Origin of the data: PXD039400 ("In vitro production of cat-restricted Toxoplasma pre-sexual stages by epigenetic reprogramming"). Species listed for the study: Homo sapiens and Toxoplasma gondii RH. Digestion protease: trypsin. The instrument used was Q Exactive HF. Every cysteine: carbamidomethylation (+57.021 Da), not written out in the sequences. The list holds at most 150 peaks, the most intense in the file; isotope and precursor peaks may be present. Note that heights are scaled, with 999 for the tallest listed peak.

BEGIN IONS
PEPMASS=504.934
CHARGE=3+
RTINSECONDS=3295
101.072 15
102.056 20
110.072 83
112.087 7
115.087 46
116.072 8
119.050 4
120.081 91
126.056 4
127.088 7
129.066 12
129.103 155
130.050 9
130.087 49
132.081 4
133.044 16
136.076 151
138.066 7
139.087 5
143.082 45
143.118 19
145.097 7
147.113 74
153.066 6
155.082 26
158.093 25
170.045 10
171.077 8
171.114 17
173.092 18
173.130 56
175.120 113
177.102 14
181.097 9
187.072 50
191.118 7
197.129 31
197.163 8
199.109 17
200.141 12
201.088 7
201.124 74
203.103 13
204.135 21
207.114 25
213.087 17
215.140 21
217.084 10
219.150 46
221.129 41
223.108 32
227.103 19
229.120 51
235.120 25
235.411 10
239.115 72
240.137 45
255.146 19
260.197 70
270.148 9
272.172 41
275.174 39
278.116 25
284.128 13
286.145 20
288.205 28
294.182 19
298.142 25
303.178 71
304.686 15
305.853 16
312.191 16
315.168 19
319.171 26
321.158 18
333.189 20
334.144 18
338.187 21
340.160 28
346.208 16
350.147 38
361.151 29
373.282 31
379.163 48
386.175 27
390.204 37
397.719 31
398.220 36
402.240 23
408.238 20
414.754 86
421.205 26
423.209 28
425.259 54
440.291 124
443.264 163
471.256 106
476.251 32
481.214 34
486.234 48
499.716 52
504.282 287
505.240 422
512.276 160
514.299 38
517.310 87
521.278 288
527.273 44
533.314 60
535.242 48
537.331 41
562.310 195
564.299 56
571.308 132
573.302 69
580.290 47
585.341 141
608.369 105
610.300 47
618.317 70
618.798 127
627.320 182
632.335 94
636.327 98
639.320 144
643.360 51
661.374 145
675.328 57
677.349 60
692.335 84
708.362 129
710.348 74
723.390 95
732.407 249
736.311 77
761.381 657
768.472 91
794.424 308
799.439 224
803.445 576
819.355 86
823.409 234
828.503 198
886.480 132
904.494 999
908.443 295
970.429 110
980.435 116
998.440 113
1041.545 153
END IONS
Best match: AAVETHTAAQCILK [secure, 99%]
Modifications: only the fixed ones; Molecular formula: C64H109N19O21S; Monoisotopic mass: 1511.7766 Da; Share of listed intensity explained: 34%; Cleavages seen: 11 of 13; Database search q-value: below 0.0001; Organism: Toxoplasma gondii; Neutral mass: 1511.780 Da; Order not fixed by the main ion series: E4-T5
Peak assignments: immonium Q = 101.07; immonium E = 102.06; immonium H = 110.07; a2 = 115.09; y1-18 = 129.10; y1-17 = 130.09; immonium C(cam) = 133.04; b2 = 143.08; y1 = 147.11; y2 = 260.20; THT internal = 340.16; y3 = 373.28; y9-18^2+ = 512.28; y9^2+ = 521.28; y4 = 533.31; y11-18^2+ = 627.32; y11^2+ = 636.33; y5 = 661.37; b13-17^2+ = 675.33; y12-17^2+ = 677.35; b7-18 = 692.34; b7 = 710.35; y6 = 732.41; y7 = 803.45; y8-18 = 886.48; y8 = 904.49; y9 = 1041.55